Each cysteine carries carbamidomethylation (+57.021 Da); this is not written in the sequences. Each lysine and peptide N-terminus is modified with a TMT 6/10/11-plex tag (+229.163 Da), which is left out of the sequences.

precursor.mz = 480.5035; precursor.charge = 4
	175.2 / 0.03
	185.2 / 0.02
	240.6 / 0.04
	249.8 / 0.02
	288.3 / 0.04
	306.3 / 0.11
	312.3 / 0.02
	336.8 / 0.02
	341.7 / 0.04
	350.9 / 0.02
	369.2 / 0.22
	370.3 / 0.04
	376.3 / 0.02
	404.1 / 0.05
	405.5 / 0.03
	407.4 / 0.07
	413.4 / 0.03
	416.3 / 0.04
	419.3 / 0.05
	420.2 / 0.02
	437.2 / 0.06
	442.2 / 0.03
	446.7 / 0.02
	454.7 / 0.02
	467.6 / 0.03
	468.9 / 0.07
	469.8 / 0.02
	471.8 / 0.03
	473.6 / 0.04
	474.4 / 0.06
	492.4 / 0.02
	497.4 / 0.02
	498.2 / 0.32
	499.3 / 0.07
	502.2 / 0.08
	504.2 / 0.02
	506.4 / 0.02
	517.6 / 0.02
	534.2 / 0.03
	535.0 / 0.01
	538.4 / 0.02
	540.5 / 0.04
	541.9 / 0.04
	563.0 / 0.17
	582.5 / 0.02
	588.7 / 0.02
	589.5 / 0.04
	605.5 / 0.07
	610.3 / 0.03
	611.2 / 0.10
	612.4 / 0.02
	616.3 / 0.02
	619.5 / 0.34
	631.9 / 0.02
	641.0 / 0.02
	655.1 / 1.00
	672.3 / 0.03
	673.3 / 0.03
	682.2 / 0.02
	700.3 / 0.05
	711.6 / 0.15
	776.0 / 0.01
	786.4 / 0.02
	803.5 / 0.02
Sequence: GEFHHVMGLAIEGHR
Est. probability: 99%
Modifications: only the fixed ones | Error: +0.7 ppm | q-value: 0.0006 | Residues the ladder does not order: G1-E2, F3-H4, G13-H14
Annotation: y1 at 175.2, y5^2 at 306.3, y3 at 369.2, y3 isotope at 370.3, b2 at 416.3, y9^2 at 492.4, y4 at 498.2, y4 isotope at 499.3, y13^3 at 502.2, b7^2 at 534.2, y10^2 at 541.9, b8^2 at 563.0, y5 at 611.2, y5 isotope at 612.4, b9^2 at 619.5, b10^2 at 655.1, b4 at 700.3, b11^2 at 711.6

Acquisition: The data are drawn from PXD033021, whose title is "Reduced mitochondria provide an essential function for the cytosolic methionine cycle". This sample is of Paratrimastix pyriformis origin. Experimental condition: material: cells; tmt channels: differential centrifugation subcellular fractions (LOPIT). Protein digestion was performed with trypsin. Fragmentation by CID; spectra measured on Orbitrap Fusion. Fragment masses are of low resolution, good to about 0.5 m/z.